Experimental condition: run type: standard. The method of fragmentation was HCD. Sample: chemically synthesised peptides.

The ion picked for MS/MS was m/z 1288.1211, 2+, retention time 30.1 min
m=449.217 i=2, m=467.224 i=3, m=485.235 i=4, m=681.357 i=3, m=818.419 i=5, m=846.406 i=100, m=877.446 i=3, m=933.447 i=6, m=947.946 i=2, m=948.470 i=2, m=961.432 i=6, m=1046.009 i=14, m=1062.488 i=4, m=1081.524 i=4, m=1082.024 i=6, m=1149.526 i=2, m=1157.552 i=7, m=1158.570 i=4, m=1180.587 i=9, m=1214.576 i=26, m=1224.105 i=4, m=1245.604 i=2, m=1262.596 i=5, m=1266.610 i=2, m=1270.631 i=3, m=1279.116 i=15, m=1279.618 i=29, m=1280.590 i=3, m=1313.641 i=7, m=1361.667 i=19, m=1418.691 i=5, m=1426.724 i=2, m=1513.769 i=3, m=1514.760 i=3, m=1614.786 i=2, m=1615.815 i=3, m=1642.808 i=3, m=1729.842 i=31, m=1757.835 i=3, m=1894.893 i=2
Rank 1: AGSPTAPVHDESLVGPVDPSSGQQSR
Confidence: confident
Molecular formula: C107H171N33O41; Calculated mass: 2574.2310 Da; Explained intensity: 94%; Cleavages seen: 14 of 25; Measured neutral mass: 2574.228 Da; Order taken from the database: A1-G2, P4-T5, P7-V8, P16-V17, P19-R26
Fragment ions:
m=449.217 i=2 <PVHD internal>, m=467.224 i=3 <b6-H2O>, m=485.235 i=4 <b6>, m=681.357 i=3 <b8>, m=818.419 i=5 <b9>, m=846.406 i=100 <y8>, m=877.446 i=3 <?>, m=933.447 i=6 <b10>, m=947.946 i=2 <y18²⁺>, m=948.470 i=2 <b20-H2O²⁺>, m=961.432 i=6 <y9>, m=1046.009 i=14 <y20²⁺>, m=1062.488 i=4 <b11>, m=1081.524 i=4 <y21²⁺>, m=1082.024 i=6 <y21²⁺ iso1>, m=1149.526 i=2 <b12>, m=1157.552 i=7 <y11>, m=1158.570 i=4 <?>, m=1180.587 i=9 <y23²⁺>, m=1214.576 i=26 <y12>, m=1224.105 i=4 <y24²⁺>, m=1245.604 i=2 <?>, m=1262.596 i=5 <b13>, m=1266.610 i=2 <?>, m=1270.631 i=3 <?>, m=1279.116 i=15 <p-H2O²⁺>, m=1279.618 i=29 <p-NH3²⁺>, m=1280.590 i=3 <?>, m=1313.641 i=7 <y13>, m=1361.667 i=19 <b14>, m=1418.691 i=5 <b15>, m=1426.724 i=2 <y14>, m=1513.769 i=3 <y15>, m=1514.760 i=3 <y15 iso1>, m=1614.786 i=2 <?>, m=1615.815 i=3 <?>, m=1642.808 i=3 <y16>, m=1729.842 i=31 <b18>, m=1757.835 i=3 <y17>, m=1894.893 i=2 <y18>